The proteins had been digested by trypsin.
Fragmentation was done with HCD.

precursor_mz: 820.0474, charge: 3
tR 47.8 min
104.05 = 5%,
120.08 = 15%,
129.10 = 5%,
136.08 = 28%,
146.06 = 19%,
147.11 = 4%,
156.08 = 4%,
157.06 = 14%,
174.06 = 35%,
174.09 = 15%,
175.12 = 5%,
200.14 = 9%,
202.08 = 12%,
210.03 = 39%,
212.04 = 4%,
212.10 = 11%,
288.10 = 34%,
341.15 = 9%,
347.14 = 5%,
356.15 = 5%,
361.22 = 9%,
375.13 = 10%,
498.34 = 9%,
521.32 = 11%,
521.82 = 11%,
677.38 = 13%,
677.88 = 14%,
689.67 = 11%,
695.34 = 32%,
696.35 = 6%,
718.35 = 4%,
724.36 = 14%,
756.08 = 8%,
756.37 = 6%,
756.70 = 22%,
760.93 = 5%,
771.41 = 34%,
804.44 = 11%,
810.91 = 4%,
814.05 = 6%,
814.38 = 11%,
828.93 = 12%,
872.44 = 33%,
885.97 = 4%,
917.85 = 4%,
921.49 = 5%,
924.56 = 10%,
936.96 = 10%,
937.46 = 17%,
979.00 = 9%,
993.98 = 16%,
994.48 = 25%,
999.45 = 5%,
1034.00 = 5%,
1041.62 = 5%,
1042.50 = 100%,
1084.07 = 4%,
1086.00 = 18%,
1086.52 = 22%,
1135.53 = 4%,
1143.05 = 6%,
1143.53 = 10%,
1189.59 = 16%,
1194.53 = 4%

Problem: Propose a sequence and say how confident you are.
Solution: [Acetyl]-MNSPNESDGMSGREPSLEILPR 0.99

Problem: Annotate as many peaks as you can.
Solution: 104.05 is immonium M | 146.06 is a1 | 174.06 is b1 | 174.09 is internal NS-28 | 175.12 is y1 | 202.08 is internal NS | 212.10 is internal PN | 288.10 is b2 | 341.15 is internal PNE | 347.14 is a3 | 375.13 is b3 | 498.34 is y4 | 677.38 is y12^2+ | 677.88 is y12^2+ isotope | 695.34 is y19^3+ | 724.36 is y20^3+ | 771.41 is y14^2+ | 814.05 is precursor-18^3+ | 814.38 is precursor-17^3+ | 828.93 is y15^2+ | 872.44 is y16^2+ | 924.56 is y8 | 936.96 is y17^2+ | 937.46 is y17^2+ isotope | 993.98 is y18^2+ | 994.48 is y18^2+ isotope | 1034.00 is y19-17^2+ | 1042.50 is y19^2+ | 1143.05 is y21^2+